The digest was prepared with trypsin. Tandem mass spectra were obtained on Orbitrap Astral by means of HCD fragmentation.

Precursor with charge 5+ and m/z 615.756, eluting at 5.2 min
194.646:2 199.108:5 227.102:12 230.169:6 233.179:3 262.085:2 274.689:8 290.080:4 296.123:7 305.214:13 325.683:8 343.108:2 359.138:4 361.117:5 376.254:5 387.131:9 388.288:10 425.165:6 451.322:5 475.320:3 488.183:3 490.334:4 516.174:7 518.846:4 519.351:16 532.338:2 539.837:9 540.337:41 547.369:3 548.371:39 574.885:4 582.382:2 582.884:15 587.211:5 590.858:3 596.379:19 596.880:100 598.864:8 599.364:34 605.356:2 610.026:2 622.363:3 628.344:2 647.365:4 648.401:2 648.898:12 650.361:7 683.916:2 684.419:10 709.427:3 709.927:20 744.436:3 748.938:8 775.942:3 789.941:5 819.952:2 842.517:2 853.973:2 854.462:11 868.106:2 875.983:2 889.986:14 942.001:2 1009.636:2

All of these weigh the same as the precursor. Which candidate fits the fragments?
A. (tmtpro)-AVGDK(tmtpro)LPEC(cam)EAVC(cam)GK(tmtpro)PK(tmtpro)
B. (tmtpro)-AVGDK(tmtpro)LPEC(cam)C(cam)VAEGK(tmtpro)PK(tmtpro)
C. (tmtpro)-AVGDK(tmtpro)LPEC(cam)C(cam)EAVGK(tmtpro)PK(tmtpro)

Candidate A, (tmtpro)-AVGDK(tmtpro)LPEC(cam)EAVC(cam)GK(tmtpro)PK(tmtpro).

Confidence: confident, 99%
Fragment ions: y1+ at 451.322; y2+ at 548.371; y2++ at 274.689; y4++ at 519.351; y5++ at 599.364; y6++ at 648.898; y7++ at 684.419; y8++ at 748.938; y11++ at 942.001; y11+++ at 628.344; b1+ at 376.254; b2+ at 475.320; b3+ at 532.338; b4+ at 647.365; b5++ at 540.337; b6++ at 596.880; b8++ at 709.927; b9++ at 789.941; b10++ at 854.462; b11++ at 889.986; y5-NH3++ at 590.858; y9-H2O++ at 819.952; internal-PE-CO at 199.108; internal-PE at 227.102; internal-EC(cam)-CO at 262.085; internal-EC(cam) at 290.080; internal-C(cam)EA-H2O at 343.108; internal-C(cam)EA at 361.117; internal-PEC(cam) at 387.131; internal-PEC(cam)E at 516.174; internal-PEC(cam)EA at 587.211; internal-GDK(tmtpro) at 605.356; internal-C(cam)GK(tmtpro) at 650.361; intact tag at 305.214